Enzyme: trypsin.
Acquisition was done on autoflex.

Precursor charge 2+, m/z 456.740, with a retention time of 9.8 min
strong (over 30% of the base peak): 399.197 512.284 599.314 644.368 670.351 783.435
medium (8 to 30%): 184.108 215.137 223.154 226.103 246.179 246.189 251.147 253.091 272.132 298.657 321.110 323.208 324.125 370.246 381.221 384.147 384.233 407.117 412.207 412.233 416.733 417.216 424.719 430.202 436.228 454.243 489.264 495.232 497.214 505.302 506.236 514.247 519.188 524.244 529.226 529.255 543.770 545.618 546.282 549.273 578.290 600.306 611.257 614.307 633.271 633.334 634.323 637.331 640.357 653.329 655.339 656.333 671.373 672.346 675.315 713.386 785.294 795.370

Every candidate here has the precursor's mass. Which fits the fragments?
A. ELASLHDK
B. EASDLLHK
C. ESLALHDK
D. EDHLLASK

Chosen: A (ELASLHDK). Matches (b and y ions) = 5 for A, 1 for B, 3 for C and 1 for D.

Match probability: 0.99
Labelled peaks: 399.197 y3, 512.284 y4, 599.314 y5, 670.351 y6, 783.435 y7, 653.329 y6-17, 633.334 b6-18, 215.137 a2